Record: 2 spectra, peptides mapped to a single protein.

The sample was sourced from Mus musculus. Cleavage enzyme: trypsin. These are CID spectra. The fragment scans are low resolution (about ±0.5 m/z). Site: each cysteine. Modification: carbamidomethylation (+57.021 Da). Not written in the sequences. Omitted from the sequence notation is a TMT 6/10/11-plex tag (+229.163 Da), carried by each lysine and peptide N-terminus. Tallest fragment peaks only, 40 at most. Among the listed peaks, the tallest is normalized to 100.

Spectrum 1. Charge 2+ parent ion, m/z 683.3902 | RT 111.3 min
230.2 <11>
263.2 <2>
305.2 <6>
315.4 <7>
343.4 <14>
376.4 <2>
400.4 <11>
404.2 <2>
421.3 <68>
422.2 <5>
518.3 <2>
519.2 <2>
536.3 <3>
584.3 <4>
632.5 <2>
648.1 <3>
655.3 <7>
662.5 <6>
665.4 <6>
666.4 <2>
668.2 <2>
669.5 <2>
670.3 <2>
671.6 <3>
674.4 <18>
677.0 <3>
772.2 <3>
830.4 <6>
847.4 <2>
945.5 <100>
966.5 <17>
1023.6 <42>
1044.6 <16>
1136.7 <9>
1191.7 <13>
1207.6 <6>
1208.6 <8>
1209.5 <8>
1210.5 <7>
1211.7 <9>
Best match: LGPSVFDVFR (secure)
Matched peaks:
230.2 <11> [?]
263.2 <2> [?]
305.2 <6> [y2-NH3]
315.4 <7> [a1]
343.4 <14> [b1]
376.4 <2> [?]
400.4 <11> [b2]
404.2 <2> [y3-NH3]
421.3 <68> [y3]
422.2 <5> [y3 M+1]
518.3 <2> [y4-H2O]
519.2 <2> [y4-NH3]
536.3 <3> [y4]
584.3 <4> [b4]
632.5 <2> [?]
648.1 <3> [?]
655.3 <7> [?]
662.5 <6> [?]
665.4 <6> [?]
666.4 <2> [?]
668.2 <2> [?]
669.5 <2> [?]
670.3 <2> [?]
671.6 <3> [?]
674.4 <18> [parent-H2O^2]
677.0 <3> [?]
772.2 <3> [?]
830.4 <6> [b6]
847.4 <2> [?]
945.5 <100> [b7]
966.5 <17> [y8]
1023.6 <42> [y9]
1044.6 <16> [b8]
1136.7 <9> [?]
1191.7 <13> [b9]
1207.6 <6> [?]
1208.6 <8> [?]
1209.5 <8> [?]
1210.5 <7> [?]
1211.7 <9> [?]

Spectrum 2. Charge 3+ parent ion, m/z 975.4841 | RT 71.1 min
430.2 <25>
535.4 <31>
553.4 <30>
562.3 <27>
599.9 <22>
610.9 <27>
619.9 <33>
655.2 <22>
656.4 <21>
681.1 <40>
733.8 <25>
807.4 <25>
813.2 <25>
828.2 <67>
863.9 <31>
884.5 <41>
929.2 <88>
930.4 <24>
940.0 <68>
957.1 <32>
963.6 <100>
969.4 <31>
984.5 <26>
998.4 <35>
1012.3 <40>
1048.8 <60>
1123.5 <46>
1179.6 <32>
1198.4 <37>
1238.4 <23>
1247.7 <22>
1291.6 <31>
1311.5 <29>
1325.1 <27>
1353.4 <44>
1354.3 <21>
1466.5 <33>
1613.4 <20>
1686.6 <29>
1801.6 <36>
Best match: LSPQGTAQGELFLDDGHTFNYQTR (secure)
Matched peaks:
430.2 <25> [b2]
535.4 <31> [?]
553.4 <30> [?]
562.3 <27> [y9^2]
599.9 <22> [b10^2]
610.9 <27> [?]
619.9 <33> [?]
655.2 <22> [b4]
656.4 <21> [b11^2]
681.1 <40> [y5]
733.8 <25> [y12^2]
807.4 <25> [y13^2]
813.2 <25> [b6]
828.2 <67> [y6]
863.9 <31> [y14^2]
884.5 <41> [?]
929.2 <88> [y7]
930.4 <24> [?]
940.0 <68> [?]
957.1 <32> [y16^2]
963.6 <100> [?]
969.4 <31> [parent-H2O^3]
984.5 <26> [?]
998.4 <35> [b17^2]
1012.3 <40> [b8]
1048.8 <60> [b18^2]
1123.5 <46> [y9]
1179.6 <32> [b20^2]
1198.4 <37> [b10]
1238.4 <23> [y10]
1247.7 <22> [y22^2]
1291.6 <31> [y23^2]
1311.5 <29> [b11]
1325.1 <27> [b22^2]
1353.4 <44> [y11]
1354.3 <21> [y11 M+1]
1466.5 <33> [y12]
1613.4 <20> [y13]
1686.6 <29> [b14]
1801.6 <36> [b15]

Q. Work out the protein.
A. Neutral alpha-glucosidase AB (Ganab, Q8BHN3).

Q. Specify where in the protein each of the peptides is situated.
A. LGPSVFDVFR (368-377), LSPQGTAQGELFLDDGHTFNYQTR (834-857).

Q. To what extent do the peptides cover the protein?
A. 34 of 944 residues (4%).